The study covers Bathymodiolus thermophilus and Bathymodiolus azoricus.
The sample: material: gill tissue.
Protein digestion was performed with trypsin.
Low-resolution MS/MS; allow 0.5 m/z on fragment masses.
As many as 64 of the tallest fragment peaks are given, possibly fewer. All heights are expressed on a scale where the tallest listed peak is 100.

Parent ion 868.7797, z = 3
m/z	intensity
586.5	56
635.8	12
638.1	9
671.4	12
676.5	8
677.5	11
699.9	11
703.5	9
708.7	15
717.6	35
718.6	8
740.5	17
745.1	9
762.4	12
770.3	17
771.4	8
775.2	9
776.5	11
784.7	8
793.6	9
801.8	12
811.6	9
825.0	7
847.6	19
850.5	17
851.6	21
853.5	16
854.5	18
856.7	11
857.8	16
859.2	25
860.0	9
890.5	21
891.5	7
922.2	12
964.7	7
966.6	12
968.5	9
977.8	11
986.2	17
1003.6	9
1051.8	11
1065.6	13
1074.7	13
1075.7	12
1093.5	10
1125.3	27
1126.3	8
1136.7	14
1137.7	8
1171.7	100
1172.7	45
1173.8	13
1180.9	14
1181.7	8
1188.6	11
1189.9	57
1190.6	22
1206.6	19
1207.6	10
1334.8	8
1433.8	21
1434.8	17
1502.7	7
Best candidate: LLEM[Oxidation]MQEDSLKVPAINVNDSITK, 80%; or LLEMM[Oxidation]QEDSLKVPAINVNDSITK, 20%
Positional isomers that this scan does not fully resolve.
Precursor neutral mass: 2603.317 Da
Peak identities under the best match: y11(2+) at 586.5; y12(2+) at 635.8; y6 at 677.5; y13(2+) at 699.9; b12(2+) at 717.6; b6 at 762.4; y7 at 776.5; b14(2+) at 801.8; y16(2+) at 857.8; y8 at 890.5; y17(2+) at 922.2; b17(2+) at 964.7; y18(2+) at 986.2; y9 at 1003.6; y19(2+) at 1051.8; y10 at 1074.7; b9 at 1093.5; y20(2+) at 1125.3; y11 at 1171.7; y11 M+1 at 1172.7; b10-H2O at 1188.6; y21(2+) at 1189.9; b10 at 1206.6; b10 M+1 at 1207.6; b11 at 1334.8; b12 at 1433.8; b12 M+1 at 1434.8